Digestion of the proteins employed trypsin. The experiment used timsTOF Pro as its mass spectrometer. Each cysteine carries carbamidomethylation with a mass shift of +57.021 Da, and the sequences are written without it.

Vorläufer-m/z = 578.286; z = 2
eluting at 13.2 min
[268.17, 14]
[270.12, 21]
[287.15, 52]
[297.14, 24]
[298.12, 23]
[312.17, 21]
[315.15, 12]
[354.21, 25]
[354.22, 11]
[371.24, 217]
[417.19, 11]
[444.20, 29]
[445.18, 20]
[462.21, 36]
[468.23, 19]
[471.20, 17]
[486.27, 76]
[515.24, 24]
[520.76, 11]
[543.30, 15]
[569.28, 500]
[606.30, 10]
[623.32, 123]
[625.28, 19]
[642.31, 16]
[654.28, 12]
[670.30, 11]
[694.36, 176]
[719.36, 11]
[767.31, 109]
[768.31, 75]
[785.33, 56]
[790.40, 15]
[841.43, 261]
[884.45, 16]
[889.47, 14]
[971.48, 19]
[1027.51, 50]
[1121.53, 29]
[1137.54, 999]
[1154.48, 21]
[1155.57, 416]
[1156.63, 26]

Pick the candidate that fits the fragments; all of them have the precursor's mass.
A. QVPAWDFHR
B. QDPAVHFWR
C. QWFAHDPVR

Candidate C. b and y ions matched to peaks: 1 for A, 1 for B and 11 for C.

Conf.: confident, 99%
Peak identities: p-H2O++ 569.28; p 1155.57; y7 841.43; y3 371.24; y6 694.36; y5 623.32; b6-H2O 767.31; y4 486.27; b6-NH3 768.31; b6 785.33; a2 287.15; y8 1027.51; b3 462.21; b3-H2O 444.20; y3-NH3 354.21; b4-H2O 515.24; b2-H2O 297.14; b2-NH3 298.12; y5++ 312.17; b3-NH3 445.18; internal-FAHD 471.20; a5 642.31; b2 315.15; b5 670.30; y5-NH3 606.30